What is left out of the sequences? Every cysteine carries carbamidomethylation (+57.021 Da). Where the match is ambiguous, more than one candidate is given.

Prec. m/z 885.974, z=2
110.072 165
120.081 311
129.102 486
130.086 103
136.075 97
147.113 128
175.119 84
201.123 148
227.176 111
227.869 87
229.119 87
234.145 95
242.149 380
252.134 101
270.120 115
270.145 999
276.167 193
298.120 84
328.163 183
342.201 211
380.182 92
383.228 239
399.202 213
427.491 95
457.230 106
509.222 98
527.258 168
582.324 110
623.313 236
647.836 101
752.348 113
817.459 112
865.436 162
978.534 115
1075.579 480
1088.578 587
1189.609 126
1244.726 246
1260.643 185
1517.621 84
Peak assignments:
- 147.113: y1
- 623.313: y6
- 752.348: y7
- 865.436: y8
- 978.534: y9
- 1075.579: y10
- 1189.609: y11
- 1260.643: y12
- 270.145: b2
- 383.228: b3
- 582.324: b5
- 129.102: y1-H2O
- 130.086: y1-NH3
- 201.123: y2-NH3
- 252.134: b2-H2O
- 242.149: a2
- 227.176: int LL
- 120.081: Imm-F
Proposed peptides:
1. [+27.9949]-QLLQANPILESFGNAK [90%]
Modified residues: formylation on the N-terminus; Monoisotopic mass: 1769.9312 Da; Explained intensity: 58%; Backbone bonds with an ion: 10 of 15; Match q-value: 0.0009; Protein match: Myosin-10 (MYH10, P35580); Residues whose order the peaks leave open: Q1-L2, S11-A15

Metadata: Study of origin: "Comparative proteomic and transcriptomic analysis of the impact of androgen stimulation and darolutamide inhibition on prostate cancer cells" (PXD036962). The origin of the sample is Homo sapiens. Conditions of this sample: strain: VCaP; material: prostate cancer cell line. Protein cleavage by trypsin. Instrument = Q Exactive Plus; fragmentation = HCD.